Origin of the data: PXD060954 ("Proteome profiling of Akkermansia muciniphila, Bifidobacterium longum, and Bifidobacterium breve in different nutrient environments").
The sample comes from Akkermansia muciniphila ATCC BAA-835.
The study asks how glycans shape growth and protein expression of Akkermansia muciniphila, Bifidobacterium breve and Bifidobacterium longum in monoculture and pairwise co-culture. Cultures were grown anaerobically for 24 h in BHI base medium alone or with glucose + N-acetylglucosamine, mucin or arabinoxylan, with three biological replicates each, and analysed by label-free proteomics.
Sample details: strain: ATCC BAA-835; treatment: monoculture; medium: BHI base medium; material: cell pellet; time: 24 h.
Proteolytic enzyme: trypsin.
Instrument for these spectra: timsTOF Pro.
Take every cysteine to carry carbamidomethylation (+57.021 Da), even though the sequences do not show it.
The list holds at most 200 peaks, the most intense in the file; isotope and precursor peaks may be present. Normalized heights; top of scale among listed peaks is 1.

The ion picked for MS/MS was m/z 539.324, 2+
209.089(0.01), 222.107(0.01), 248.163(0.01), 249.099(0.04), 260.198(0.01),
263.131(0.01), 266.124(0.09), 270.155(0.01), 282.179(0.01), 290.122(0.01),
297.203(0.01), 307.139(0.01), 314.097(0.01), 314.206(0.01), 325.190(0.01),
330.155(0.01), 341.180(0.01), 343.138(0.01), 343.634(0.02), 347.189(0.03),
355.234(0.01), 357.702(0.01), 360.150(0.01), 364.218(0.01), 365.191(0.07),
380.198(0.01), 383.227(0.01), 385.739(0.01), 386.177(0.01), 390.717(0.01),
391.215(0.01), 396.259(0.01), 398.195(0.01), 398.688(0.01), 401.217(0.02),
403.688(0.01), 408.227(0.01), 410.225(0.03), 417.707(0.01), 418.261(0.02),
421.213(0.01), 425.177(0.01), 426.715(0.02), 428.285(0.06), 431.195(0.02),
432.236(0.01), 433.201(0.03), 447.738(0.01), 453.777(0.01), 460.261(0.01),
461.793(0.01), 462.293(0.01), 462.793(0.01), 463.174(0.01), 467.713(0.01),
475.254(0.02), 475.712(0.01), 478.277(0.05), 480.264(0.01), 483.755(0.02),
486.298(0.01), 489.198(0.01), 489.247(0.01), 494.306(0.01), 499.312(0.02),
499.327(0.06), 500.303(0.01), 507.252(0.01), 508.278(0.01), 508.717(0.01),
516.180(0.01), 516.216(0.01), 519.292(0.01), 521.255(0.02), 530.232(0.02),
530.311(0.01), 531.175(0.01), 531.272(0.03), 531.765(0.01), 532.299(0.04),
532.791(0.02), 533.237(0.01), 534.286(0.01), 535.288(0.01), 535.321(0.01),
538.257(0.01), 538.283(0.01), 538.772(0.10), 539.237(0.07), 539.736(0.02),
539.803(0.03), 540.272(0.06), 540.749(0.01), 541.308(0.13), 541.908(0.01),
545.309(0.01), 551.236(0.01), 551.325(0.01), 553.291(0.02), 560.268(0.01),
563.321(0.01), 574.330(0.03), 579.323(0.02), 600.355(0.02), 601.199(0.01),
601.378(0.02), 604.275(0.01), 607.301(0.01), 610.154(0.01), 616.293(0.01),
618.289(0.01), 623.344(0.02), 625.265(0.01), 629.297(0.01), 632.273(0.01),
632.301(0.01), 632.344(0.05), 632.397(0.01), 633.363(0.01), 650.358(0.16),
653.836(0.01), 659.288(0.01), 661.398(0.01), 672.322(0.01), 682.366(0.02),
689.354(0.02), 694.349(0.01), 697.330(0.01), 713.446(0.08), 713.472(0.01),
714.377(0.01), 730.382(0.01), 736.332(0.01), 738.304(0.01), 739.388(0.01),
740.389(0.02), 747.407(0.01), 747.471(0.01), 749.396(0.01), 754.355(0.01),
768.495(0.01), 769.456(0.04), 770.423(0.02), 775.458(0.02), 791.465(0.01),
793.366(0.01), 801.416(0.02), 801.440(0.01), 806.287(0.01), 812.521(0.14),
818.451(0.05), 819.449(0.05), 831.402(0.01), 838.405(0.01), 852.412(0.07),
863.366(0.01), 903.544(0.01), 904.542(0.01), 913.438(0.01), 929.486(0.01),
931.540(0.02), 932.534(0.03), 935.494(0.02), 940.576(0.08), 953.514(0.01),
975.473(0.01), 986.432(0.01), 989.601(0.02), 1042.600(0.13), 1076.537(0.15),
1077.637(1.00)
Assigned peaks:
m/z 260.198: y2
m/z 428.285: y4
m/z 499.327: y5
m/z 713.446: y7
m/z 812.521: y8
m/z 940.576: y9
m/z 266.124: b2
m/z 365.191: b3
m/z 478.277: b4
m/z 579.323: b5
m/z 650.358: b6
m/z 747.407: b7
m/z 818.451: b8
m/z 931.540: b9
m/z 314.206: y3-NH3
m/z 461.793: y9-H2O²⁺
m/z 249.099: b2-NH3
m/z 347.189: b3-H2O
m/z 460.261: b4-H2O
m/z 632.344: b6-H2O
m/z 730.382: b7-NH3
m/z 801.416: b8-NH3
m/z 401.217: b8-NH3²⁺
m/z 551.325: a5
m/z 903.544: a9
m/z 530.311: precursor-H2O²⁺
m/z 1077.637: precursor
m/z 282.179: internal-PAI
m/z 341.180: internal-TAPA
m/z 383.227: internal-LTAP
m/z 462.293: y9-H2O²⁺ iso1
m/z 462.793: y9-H2O²⁺ iso2
m/z 819.449: b8 iso1
Top hit: HQVLTAPAIK (firm)
Molecular formula: C49H84N14O13 | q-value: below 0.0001 | Neutral mass: 1076.633 Da